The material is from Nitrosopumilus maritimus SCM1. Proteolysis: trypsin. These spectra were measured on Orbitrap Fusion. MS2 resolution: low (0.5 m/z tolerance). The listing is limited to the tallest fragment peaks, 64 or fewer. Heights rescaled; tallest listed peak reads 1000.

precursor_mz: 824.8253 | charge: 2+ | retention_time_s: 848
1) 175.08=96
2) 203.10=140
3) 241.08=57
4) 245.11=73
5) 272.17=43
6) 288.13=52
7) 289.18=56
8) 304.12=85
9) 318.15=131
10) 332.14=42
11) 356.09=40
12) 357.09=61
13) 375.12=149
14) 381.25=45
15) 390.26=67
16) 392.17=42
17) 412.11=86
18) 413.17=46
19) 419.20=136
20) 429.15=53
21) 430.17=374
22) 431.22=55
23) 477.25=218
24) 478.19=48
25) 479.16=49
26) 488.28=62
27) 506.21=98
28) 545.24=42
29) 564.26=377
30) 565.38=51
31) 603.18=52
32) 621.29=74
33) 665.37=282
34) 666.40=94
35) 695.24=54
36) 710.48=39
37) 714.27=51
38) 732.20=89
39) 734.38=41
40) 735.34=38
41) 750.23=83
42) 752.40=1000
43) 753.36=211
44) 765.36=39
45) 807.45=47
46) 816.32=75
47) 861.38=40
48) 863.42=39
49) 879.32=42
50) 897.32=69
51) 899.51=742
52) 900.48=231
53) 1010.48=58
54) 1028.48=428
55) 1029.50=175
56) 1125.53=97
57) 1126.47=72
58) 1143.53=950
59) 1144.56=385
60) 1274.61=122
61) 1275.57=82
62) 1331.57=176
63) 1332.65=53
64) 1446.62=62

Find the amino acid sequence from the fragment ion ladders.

The neutral mass is 1647.636 Da for the 2+ precursor at m/z 824.8253.

Here is the y series, read from the C-terminus and starting from water plus a proton (19.018):
y2 289.18: +270.16 = a gap that could be N + R
y3 390.26: +101.08 = T
y4 477.25: +86.99 = S
y5 564.26: +87.01 = S
y6 665.37: +101.11 = T
y7 752.40: +87.03 = S
y8 899.51: +147.11 = F
y9 1028.48: +128.97 = E
y10 1143.53: +115.05 = D
y11 1274.61: +131.08 = M
y12 1331.57: +56.96 = G
y13 1446.62: +115.05 = D
Gap from the last y ion to MH+: 202.02 = a gap that could be A + M, or D + S, or T + T

b fragments, read from the N-terminus, starting with one proton (1.007):
b2 203.10: +202.09 = a gap that could be A + M, or D + S, or T + T
b3 318.15: +115.05 = D
b4 375.12: +56.97 = G
b5 506.21: +131.09 = M
b6 621.29: +115.08 = D
b7 750.23: +128.94 = E
b8 897.32: +147.09 = F

Reading, N- to C-terminus: [gap 202.09]DGMDEFSTSST[gap 270.16] (unresolved stretches are given as masses).

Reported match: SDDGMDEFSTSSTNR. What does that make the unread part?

The gap of 202.09 is SD, calculated 202.059.
The gap of 270.16 is NR, calculated 270.144.
The whole peptide comes to 1647.632 Da, against 1647.636 measured.

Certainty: confident, 99%
Fragment matches: 289.18 = y2 +NR; 390.26 = y3 +T; 477.25 = y4 +S; 564.26 = y5 +S; 665.37 = y6 +T; 752.40 = y7 +S; 899.51 = y8 +F; 1028.48 = y9 +E; 1143.53 = y10 +D; 1274.61 = y11 +M; 1331.57 = y12 +G; 1446.62 = y13 +D; 203.10 = b2 +SD; 318.15 = b3 +D; 375.12 = b4 +G; 506.21 = b5 +M; 621.29 = b6 +D; 750.23 = b7 +E; 897.32 = b8 +F; 272.17 = y2-NH3; 734.38 = y7-H2O; 1010.48 = y9-H2O; 1125.53 = y10-H2O; 357.09 = b4-H2O; 488.28 = b5-H2O; 603.18 = b6-H2O; 732.20 = b7-H2O; 879.32 = b8-H2O; 175.08 = a2 or y1; 565.38 = y5 13C; 666.40 = y6 13C; 753.36 = y7 13C; 900.48 = y8 13C; 1029.50 = y9 13C; 1144.56 = y10 13C; 1275.57 = y11 13C; 1332.65 = y12 13C